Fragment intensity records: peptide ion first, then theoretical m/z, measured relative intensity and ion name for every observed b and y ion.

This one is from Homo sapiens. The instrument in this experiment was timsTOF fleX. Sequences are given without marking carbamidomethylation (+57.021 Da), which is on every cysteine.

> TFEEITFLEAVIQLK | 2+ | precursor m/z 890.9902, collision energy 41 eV
378.166 0.45 b3+
507.209 0.55 b4+
600.408 0.71 y5+
620.293 0.42 b5+
671.445 0.38 y6+
800.488 0.47 y7+
913.572 0.12 y8+
981.493 0.55 b8+
1161.688 1.00 y10+

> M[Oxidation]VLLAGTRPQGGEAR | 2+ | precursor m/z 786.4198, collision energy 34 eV
432.220 0.44 y4+
544.316 0.24 b5+
601.338 1.00 b6+
870.454 0.58 y8+
971.502 0.36 y9+
1028.523 0.47 y10+

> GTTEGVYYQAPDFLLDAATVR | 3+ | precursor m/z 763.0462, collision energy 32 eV
373.214 0.44 y7++
375.235 0.90 y3+
446.272 0.44 y4+
517.309 0.50 y5+
545.257 1.00 b6+
609.330 0.37 y11++
632.336 0.52 y6+
644.848 0.28 y12++
745.420 0.85 y7+
858.504 0.38 y8+
999.442 0.46 b9+
1005.573 0.22 y9+
1070.479 0.28 b10+
1120.600 0.50 y10+
1217.652 0.18 y11+
1429.627 0.67 b13+

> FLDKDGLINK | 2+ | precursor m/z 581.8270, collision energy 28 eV
544.345 0.49 y5+
659.372 0.49 y6+
787.467 0.58 y7+
789.414 0.52 b7+
902.494 0.76 y8+
902.498 0.36 b8+
1015.578 1.00 y9+
1016.541 0.43 b9+

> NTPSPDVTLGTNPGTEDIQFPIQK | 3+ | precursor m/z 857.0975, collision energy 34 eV
485.308 0.34 y4+
686.859 1.00 y12++
743.880 0.58 y13++
760.435 0.43 y6+
873.519 0.51 y7+
879.457 0.32 y16++
988.546 0.46 y8+
1177.597 0.33 y22++
1218.636 0.39 y10+

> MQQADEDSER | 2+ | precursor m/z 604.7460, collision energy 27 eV
260.106 0.59 b2+
388.165 0.43 b3+
506.221 0.40 y4+
635.263 0.08 y5+
750.290 0.45 y6+
821.327 0.31 y7+
949.386 1.00 y8+
1077.444 0.10 y9+

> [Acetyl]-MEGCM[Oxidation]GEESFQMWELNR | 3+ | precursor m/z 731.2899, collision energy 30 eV
531.289 0.59 y4+
562.271 1.00 y8++
717.368 1.00 y5+
724.210 0.93 b6+
848.408 0.30 y6+
976.467 0.52 y7+
982.295 0.72 b8+
1123.535 0.41 y8+

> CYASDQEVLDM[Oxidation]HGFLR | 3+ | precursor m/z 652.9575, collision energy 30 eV
324.101 0.45 b2+
435.271 0.42 y3+
492.293 0.92 y4+
502.753 0.57 y8++
552.287 0.86 y9++
616.808 0.88 y10++
629.352 0.18 y5+
680.838 0.53 y11++
725.256 0.55 b6+
738.351 0.26 y12++
761.800 0.67 b13++
776.387 0.45 y6+
781.867 0.53 y13++
817.386 1.00 y14++
891.414 0.16 y7+
898.917 0.59 y15++
953.367 0.36 b8+
1004.498 0.24 y8+
1103.567 0.40 y9+

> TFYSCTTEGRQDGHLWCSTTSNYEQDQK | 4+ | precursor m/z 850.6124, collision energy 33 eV
249.123 0.95 b2+
390.198 0.97 y3+
405.685 0.74 y6++
412.187 1.00 b3+
518.257 0.74 y4+
556.746 0.97 y9++
607.270 0.78 y10++
647.299 0.57 y5+
810.363 0.11 y6+
924.406 0.48 y7+
1011.438 0.24 y8+
1050.439 0.42 b17++
1112.485 0.45 y9+
1295.540 0.56 b22++

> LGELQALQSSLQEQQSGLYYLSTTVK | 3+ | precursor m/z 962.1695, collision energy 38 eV
448.277 0.48 y4+
535.309 1.00 y5+
541.298 0.51 b5+
612.335 0.40 b6+
725.419 0.82 b7+
808.912 0.91 y14++
811.456 0.27 y7+
853.478 0.55 b8+
929.483 0.61 y16++
940.510 0.49 b9+
974.519 0.61 y8+
1080.545 0.62 y19++
1087.603 0.61 y9+
1144.625 0.36 y10+
1231.657 0.38 y11+
1236.635 0.61 y22++
1268.684 0.12 b12+
1397.727 0.56 b13+
1487.774 0.13 y13+